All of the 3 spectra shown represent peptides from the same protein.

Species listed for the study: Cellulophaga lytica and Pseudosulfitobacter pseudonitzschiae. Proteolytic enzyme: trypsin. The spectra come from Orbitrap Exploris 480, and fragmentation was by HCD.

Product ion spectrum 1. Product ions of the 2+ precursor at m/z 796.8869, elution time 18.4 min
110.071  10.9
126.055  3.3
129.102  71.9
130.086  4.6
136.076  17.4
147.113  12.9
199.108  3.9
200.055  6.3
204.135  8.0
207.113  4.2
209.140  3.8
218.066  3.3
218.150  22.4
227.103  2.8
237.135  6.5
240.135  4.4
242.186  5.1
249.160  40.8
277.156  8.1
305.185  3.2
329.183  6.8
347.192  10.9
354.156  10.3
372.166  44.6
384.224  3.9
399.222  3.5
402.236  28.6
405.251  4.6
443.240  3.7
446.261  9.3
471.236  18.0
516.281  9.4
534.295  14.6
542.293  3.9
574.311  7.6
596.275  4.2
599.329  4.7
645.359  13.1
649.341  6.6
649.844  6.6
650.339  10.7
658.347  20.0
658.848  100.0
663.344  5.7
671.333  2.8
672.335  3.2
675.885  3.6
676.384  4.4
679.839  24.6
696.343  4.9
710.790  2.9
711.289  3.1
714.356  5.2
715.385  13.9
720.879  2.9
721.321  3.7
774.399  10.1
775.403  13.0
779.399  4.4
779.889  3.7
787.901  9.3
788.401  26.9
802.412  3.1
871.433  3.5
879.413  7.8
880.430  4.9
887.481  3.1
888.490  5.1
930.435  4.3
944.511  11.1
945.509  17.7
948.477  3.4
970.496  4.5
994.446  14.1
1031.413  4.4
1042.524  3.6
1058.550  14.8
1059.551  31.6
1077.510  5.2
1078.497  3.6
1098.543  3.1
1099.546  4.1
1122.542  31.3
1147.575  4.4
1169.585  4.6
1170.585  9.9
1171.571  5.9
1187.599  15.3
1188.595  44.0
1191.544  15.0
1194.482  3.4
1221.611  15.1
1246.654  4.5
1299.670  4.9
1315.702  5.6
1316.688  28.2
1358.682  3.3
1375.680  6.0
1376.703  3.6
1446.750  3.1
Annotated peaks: 110.071 (imm. H); 129.102 (y1-18); 130.086 (y1-17); 147.113 (y1); 204.135 (y2); 207.113 (a2); 305.185 (y3); 354.156 (b3-18); 372.166 (b3); 384.224 (y4-18); 402.236 (y4); 443.240 (a4); 471.236 (b4); 516.281 (y5); 596.275 (b10^2+); 599.329 (b5); 663.344 (y6); 671.333 (y12-17^2+); 679.839 (y12^2+); 696.343 (b6-18); 714.356 (b6); 879.413 (y8); 930.435 (b8); 994.446 (y9); 1077.510 (b9); 1122.542 (y10); 1191.544 (b10); 1221.611 (y11); 1358.682 (y12)
First choice: SFHVKDSEFNPTGK
Estimated confidence: 90%
Competing matches: n/a
Apparently also in the isolation window: YIKENGLEAQVEAK (2+), giving 218.150 (y2); 277.156 (b2); 347.192 (y3); 405.251 (b3); 446.261 (y4); 534.295 (b4); 645.359 (y6); 774.399 (y7); 887.481 (y8); 944.511 (y9); 1058.550 (y10); 1187.599 (y11)

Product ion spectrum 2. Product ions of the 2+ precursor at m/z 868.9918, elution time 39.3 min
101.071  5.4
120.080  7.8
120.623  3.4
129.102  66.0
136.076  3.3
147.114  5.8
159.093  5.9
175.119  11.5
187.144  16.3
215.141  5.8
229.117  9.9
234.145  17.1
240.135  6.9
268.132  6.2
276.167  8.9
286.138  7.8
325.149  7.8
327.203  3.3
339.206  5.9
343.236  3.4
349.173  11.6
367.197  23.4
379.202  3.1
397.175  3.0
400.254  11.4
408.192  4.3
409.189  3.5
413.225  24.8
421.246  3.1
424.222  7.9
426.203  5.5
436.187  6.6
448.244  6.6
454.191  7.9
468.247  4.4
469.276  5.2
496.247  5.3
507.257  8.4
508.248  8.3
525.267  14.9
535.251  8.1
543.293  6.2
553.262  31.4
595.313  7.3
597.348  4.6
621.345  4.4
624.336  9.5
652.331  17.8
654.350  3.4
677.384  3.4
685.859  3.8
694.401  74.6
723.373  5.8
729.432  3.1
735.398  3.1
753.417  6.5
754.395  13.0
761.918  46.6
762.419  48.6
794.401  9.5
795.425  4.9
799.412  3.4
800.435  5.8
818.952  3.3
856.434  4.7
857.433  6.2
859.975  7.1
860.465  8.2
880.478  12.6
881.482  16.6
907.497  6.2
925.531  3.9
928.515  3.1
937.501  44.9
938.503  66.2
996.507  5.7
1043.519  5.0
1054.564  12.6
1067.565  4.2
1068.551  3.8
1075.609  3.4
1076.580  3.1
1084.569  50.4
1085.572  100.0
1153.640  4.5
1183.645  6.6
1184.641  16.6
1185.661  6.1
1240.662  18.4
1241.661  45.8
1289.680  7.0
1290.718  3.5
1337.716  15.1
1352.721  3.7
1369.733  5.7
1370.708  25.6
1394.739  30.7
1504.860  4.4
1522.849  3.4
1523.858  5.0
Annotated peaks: 101.071 (imm. Q); 120.080 (imm. F); 129.102 (y1-18); 147.114 (y1); 187.144 (a2); 215.141 (b2); 234.145 (y2); 343.236 (b3); 349.173 (y3); 400.254 (b4); 448.244 (y4); 595.313 (y5); 723.373 (y6); 753.417 (y14-17^2+); 761.918 (y14^2+); 762.419 (y14^2+ isotope); 794.401 (y7); 859.975 (precursor-18^2+); 860.465 (precursor-17^2+); 907.497 (y8); 1054.564 (y9); 1153.640 (y10); 1240.662 (y11); 1337.716 (y12); 1394.739 (y13); 1522.849 (y14); 1523.858 (y14 isotope)
First choice: TIKGPSVFLAQFVDSK
Estimated confidence: 90%
Competing matches: n/a

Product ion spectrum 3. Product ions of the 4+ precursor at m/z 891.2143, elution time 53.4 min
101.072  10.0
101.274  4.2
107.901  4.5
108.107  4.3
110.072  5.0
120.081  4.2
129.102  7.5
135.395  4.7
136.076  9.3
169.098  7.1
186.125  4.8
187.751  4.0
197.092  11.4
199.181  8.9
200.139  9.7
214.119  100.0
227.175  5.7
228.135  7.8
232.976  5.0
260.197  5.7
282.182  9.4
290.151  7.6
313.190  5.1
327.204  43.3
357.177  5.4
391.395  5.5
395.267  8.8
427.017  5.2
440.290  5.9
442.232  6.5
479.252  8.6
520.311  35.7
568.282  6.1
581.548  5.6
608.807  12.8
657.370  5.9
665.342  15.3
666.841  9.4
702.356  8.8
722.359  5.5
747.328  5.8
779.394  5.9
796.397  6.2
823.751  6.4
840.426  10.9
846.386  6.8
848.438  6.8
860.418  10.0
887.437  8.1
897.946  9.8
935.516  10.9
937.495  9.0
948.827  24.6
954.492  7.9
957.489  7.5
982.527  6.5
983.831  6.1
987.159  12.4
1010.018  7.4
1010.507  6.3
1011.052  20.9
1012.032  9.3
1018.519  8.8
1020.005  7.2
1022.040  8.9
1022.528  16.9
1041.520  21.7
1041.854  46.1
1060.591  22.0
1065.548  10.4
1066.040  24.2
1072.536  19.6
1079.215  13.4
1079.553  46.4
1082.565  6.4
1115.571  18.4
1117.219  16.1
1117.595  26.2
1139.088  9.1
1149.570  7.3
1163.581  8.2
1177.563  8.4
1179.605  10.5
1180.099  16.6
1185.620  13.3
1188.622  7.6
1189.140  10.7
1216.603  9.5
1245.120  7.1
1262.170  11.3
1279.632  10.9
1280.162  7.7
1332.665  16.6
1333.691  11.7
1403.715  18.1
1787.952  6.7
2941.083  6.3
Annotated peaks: 101.072 (imm. Q); 110.072 (imm. H); 120.081 (imm. F); 129.102 (y1-18); 136.076 (imm. Y); 186.125 (a2); 197.092 (b2-17); 199.181 (internal IL-28); 200.139 (internal NI-28); 214.119 (b2); 227.175 (internal IL); 228.135 (internal NI); 260.197 (y2); 327.204 (b3); 357.177 (internal QLD); 440.290 (b4); 479.252 (y7^2+); 520.311 (y4); 657.370 (y5); 666.841 (y10^2+); 702.356 (y11^2+); 840.426 (y13^2+); 897.946 (y14^2+); 948.827 (y23^3+); 954.492 (y15^2+); 957.489 (y7); 987.159 (y24^3+); 1010.018 (y16-17^2+); 1018.519 (y16^2+); 1041.520 (y25^3+); 1041.854 (y25^3+ isotope); 1072.536 (y8); 1079.215 (y26^3+); 1079.553 (y26^3+ isotope); 1082.565 (y17^2+); 1115.571 (b19^2+); 1139.088 (y18^2+); 1179.605 (y19-18^2+); 1180.099 (b20-18^2+); 1185.620 (y9); 1188.622 (y19^2+); 1262.170 (y20^2+); 1332.665 (y10); 1403.715 (y11)
First choice: VNILYDPSHFVLQQLDYIAFIDHYHPYIK
Estimated confidence: 99%
Competing matches: n/a

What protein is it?
Xylose isomerase domain-containing protein TIM barrel (Celly_1663, F0RAT1, Cellulophaga lytica).

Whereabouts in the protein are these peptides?
TIKGPSVFLAQFVDSK (3-18), VNILYDPSHFVLQQLDYIAFIDHYHPYIK (212-240), SFHVKDSEFNPTGK (241-254).

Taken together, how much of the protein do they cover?
17% coverage, from 59 of 350 residues.